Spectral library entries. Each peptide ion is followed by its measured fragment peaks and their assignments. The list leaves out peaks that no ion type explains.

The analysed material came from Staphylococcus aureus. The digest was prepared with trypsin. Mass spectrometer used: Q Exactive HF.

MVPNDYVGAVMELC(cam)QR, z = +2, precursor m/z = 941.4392
136.076 18 Y immonium
158.092 5 y1-17
175.119 26 y1
203.121 16 a2
228.134 6 internal-VGA
231.117 5 b2
303.177 3 y2
327.130 80 internal-PND
360.158 4 internal-VME
393.140 7 internal-NDY
490.193 33 internal-PNDY
576.292 16 y4
589.260 7 internal-PNDYV
705.337 12 y5
836.376 27 y6
935.435 19 y7
1006.483 12 y8
1063.502 100 y9
1162.572 41 y10
1177.540 8 b11
1325.635 19 y11
1440.659 12 y12
1554.710 7 y13
1651.756 10 y14
Estimated confidence: almost certain

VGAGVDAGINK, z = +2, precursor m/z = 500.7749
72.081 98 V immonium
84.081 30 K-17 immonium
86.097 100 L/I immonium
87.056 23 N immonium
88.040 5 D immonium
129.102 50 a2
130.086 33 y1-17
147.113 23 y1
157.097 50 b2
186.088 12 internal-GAG
200.140 5 a3
228.134 10 b3
244.093 9 internal-DAG
244.129 8 y2-17
257.161 10 a4
261.156 23 y2
285.156 9 b4
343.161 5 internal-AGVD
357.177 4 internal-DAGI
431.262 10 y4
617.325 17 y6
773.418 8 y8
901.474 7 y10
Estimated confidence: almost certain